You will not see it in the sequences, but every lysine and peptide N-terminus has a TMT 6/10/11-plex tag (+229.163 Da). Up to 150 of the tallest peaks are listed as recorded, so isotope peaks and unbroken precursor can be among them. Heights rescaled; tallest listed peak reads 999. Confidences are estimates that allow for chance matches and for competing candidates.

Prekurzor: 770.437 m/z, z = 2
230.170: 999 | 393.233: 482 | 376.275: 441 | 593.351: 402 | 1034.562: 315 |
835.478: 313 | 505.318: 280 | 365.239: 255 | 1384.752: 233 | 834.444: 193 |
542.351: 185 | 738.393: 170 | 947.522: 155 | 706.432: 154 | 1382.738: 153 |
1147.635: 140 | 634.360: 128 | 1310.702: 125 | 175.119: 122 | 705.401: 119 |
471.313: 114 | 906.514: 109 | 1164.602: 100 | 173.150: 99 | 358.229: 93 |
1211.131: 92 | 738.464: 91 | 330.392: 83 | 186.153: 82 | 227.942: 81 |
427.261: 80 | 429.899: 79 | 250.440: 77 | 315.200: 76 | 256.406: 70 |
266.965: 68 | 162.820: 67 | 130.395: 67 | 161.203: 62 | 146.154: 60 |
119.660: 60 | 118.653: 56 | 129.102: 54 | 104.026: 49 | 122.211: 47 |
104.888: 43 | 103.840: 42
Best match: YLSLEAEEK
Confidence: 0.99
Other possibilities: none
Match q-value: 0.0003; Stretches of unproven order: none
What each peak is: 230.170 is cleaved tag; 393.233 is b1; 376.275 is y1; 593.351 is b3; 1034.562 is y7; 835.478 is b5; 505.318 is y2; 365.239 is a1; 834.444 is y5; 947.522 is y6; 706.432 is b4; 1147.635 is y8; 634.360 is y3; 705.401 is y4; 906.514 is b6; 1164.602 is b8

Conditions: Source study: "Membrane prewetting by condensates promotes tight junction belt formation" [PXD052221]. This sample is of Canis lupus familiaris origin. Conditions of this sample: strain: MDCK-II. The digest was prepared with trypsin. Instrument = Orbitrap Fusion Lumos.